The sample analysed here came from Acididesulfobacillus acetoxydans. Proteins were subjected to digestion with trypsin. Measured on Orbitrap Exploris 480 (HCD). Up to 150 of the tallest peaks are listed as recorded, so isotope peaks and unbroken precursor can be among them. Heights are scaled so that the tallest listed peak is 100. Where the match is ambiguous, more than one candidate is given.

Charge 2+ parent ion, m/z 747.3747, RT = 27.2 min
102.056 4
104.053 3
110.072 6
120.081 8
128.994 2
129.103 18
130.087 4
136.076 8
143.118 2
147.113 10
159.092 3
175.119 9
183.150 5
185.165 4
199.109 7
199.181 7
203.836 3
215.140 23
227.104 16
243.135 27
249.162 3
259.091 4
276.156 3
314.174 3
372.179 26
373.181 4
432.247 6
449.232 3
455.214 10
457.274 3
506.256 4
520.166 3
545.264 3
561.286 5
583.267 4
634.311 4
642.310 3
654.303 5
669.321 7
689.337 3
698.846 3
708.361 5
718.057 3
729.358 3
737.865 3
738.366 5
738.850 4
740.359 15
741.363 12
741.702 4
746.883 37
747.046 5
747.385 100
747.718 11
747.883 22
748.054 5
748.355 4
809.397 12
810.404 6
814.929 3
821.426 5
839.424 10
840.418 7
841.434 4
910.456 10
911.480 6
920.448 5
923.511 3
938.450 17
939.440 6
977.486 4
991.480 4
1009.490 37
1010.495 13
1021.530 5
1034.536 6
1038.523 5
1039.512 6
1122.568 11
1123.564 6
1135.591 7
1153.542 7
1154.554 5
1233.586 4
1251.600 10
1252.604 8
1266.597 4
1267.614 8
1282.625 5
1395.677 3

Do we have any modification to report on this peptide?
No, none.

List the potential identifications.
LEEIAETFEGVEK
Confidence: 99%

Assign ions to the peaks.
102.056: imm. E | 120.081: imm. F | 129.103: y1-H2O | 130.087: y1-NH3 | 147.113: y1 | 215.140: a2 | 243.135: b2 | 259.091: internal EE | 276.156: y2 | 314.174: internal EIA | 372.179: b3 | 373.181: b3 M+1 | 432.247: y4 | 561.286: y5 | 708.361: y6 | 738.366: parent-H2O 2+ | 738.850: parent-NH3 2+ | 809.397: y7 | 810.404: y7 M+1 | 920.448: y8-H2O | 938.450: y8 | 991.480: y9-H2O | 1009.490: y9 | 1010.495: y9 M+1 | 1122.568: y10 | 1123.564: y10 M+1 | 1233.586: y11-H2O | 1251.600: y11 | 1252.604: y11 M+1